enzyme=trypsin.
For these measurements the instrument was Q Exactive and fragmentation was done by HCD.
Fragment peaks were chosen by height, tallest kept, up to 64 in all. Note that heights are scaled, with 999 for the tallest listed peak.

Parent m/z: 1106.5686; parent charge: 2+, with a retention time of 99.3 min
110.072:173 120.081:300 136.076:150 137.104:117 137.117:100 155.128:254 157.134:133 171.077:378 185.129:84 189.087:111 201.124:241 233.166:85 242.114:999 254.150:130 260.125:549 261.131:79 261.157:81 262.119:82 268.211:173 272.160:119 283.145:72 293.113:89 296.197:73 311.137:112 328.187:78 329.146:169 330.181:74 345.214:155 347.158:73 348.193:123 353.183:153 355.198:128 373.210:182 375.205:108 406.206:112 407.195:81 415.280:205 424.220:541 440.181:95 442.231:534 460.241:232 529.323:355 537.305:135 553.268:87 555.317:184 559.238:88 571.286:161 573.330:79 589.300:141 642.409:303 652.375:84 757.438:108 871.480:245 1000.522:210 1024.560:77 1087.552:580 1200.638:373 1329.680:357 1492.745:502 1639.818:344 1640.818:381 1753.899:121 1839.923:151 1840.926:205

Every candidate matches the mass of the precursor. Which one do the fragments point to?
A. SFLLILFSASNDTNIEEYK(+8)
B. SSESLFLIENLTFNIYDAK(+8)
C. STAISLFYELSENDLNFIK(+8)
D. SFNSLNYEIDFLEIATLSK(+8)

Choose C, STAISLFYELSENDLNFIK(+8). The counts of b and y ions that match are 2 for A, 1 for B, 19 for C and 1 for D.

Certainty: very strong
Fragment ions:
m/z 155.128: y1
m/z 268.211: y2
m/z 415.280: y3
m/z 529.323: y4
m/z 642.409: y5
m/z 757.438: y6
m/z 871.480: y7
m/z 1000.522: y8
m/z 1087.552: y9
m/z 1200.638: y10
m/z 1329.680: y11
m/z 1492.745: y12
m/z 1639.818: y13
m/z 1839.923: y15
m/z 189.087: b2
m/z 260.125: b3
m/z 373.210: b4
m/z 460.241: b5
m/z 573.330: b6
m/z 137.117: y1-H2O
m/z 171.077: b2-H2O
m/z 242.114: b3-H2O
m/z 355.198: b4-H2O
m/z 442.231: b5-H2O
m/z 555.317: b6-H2O
m/z 345.214: a4
m/z 157.134: int AI-CO
m/z 185.129: int AI
m/z 201.124: int IS
m/z 254.150: int AIS-H2O
m/z 262.119: int NF
m/z 272.160: int AIS
m/z 293.113: int YE
m/z 330.181: int SLF-H2O
m/z 348.193: int SLF
m/z 375.205: int LNF
m/z 440.181: int FYE
m/z 553.268: int LFYE
m/z 120.081: imm F
m/z 136.076: imm Y
m/z 1640.818: y13+i
m/z 1840.926: y15+i